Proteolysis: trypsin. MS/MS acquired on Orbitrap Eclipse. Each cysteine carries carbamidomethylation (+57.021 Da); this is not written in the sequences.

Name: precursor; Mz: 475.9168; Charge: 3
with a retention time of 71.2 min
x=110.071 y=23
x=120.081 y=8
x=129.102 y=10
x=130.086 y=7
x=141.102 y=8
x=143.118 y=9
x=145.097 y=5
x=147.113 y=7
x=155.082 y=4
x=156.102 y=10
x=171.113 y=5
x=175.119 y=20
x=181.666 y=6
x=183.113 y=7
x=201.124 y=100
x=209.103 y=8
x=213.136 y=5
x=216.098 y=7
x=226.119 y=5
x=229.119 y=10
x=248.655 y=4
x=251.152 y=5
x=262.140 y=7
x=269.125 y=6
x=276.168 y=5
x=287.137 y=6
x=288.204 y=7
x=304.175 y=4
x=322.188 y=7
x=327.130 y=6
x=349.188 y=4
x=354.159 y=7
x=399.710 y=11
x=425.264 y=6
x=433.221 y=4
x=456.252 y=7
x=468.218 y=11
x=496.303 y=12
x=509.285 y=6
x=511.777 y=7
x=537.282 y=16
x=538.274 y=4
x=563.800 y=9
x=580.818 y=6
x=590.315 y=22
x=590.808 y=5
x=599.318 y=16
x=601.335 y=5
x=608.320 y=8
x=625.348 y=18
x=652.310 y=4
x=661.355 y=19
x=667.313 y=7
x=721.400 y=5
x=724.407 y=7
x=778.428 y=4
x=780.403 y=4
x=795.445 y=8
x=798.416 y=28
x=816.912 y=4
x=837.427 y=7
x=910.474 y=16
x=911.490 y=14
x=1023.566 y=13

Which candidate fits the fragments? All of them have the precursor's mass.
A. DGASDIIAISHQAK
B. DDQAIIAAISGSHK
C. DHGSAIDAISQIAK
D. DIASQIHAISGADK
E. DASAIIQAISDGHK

Candidate D. Matching the b and y ions to the spectrum gives 1 for A, 2 for B, 1 for C, 11 for D and 1 for E.

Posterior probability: 0.99
Fragment matches: immonium H at 110.07 | y1-H2O at 129.10 | y1-NH3 at 130.09 | y1 at 147.11 | a2 at 201.12 | int(HA) at 209.10 | int(SQ) at 216.10 | b2 at 229.12 | int(IH) at 251.15 | y2 at 262.14 | int(ASQ-H2O) at 269.13 | int(ASQ) at 287.14 | int(IHA) at 322.19 | y8 2+ at 399.71 | y9 2+ at 456.25 | b11-H2O 2+ at 538.27 | y11 2+ at 563.80 | y6 at 590.32 | y12-NH3 2+ at 590.81 | y12 2+ at 599.32 | y7 at 661.36 | y8-H2O at 780.40 | y8 at 798.42 | y9 at 911.49